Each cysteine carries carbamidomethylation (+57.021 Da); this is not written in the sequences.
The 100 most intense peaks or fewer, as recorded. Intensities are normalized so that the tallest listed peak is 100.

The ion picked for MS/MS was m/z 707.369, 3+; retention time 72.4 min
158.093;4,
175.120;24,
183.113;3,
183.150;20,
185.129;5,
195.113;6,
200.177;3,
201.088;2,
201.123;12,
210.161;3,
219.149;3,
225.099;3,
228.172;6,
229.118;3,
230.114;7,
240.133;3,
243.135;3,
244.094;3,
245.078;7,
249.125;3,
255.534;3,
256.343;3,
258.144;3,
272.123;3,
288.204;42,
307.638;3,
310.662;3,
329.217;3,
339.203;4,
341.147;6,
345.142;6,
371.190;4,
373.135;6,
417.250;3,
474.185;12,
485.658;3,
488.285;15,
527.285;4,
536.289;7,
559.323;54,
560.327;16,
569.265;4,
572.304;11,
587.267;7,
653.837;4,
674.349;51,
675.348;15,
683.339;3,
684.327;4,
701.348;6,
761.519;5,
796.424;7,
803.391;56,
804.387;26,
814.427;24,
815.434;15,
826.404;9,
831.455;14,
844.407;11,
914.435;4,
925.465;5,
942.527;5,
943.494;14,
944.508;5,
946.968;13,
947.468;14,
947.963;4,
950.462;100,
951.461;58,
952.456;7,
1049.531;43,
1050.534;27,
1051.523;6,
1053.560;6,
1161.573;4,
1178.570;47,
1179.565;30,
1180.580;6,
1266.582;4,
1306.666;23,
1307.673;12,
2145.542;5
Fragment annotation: 175.120 -> y1 | 288.204 -> y2 | 417.250 -> y3 | 488.285 -> y4 | 559.323 -> y5 | 674.349 -> y6 | 803.391 -> y7 | 950.462 -> y8 | 1049.531 -> y9 | 1178.570 -> y10 | 1306.666 -> y11 | 653.837 -> y11^2 | 946.968 -> y16^2 | 228.172 -> b2 | 329.217 -> b3 | 572.304 -> b5 | 701.348 -> b6 | 814.427 -> b7 | 942.527 -> b8 | 536.289 -> b9^2 | 158.093 -> y1-NH3 | 210.161 -> b2-H2O | 683.339 -> b6-H2O | 684.327 -> b6-NH3 | 796.424 -> b7-H2O | 1053.560 -> b9-H2O | 527.285 -> b9-H2O^2 | 200.177 -> a2 | 183.113 -> int(VT-H2O) | 201.088 -> int(AE) | 201.123 -> int(VT) | 229.118 -> int(EV) | 230.114 -> int(TQ) | 240.133 -> int(KE-H2O) | 243.135 -> int(EL) | 244.094 -> int(QD) | 245.078 -> int(DE) | 258.144 -> int(KE) | 272.123 -> int(AAE) | 345.142 -> int(TQD) | 373.135 -> int(QDE) | 474.185 -> int(TQDE) | 560.327 -> y5 iso1 | 675.348 -> y6 iso1 | 804.387 -> y7 iso1 | 815.434 -> b7 iso1 | 947.468 -> y16^2 iso1 | 947.963 -> y16^2 iso2 | 951.461 -> y8 iso1 | 952.456 -> y8 iso2 | 1050.534 -> y9 iso1 | 1179.565 -> y10 iso1 | 1307.673 -> y11 iso1
Peptide call: KVTQDELKEVFEDAAEIR (99%)
Modified residues: none
Chemical formula: C92H150N24O33
Explained intensity: 84%
Protein: Nucleolin (NCL, P19338)
Organism: Homo sapiens
Order taken from the database: K1-V2, Q4-D5

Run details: The sample originates from Homo sapiens. Sample details: material: cultured colon cancer cells; method: Q Exactive LC-MS/MS. The data were collected using HCD fragmentation.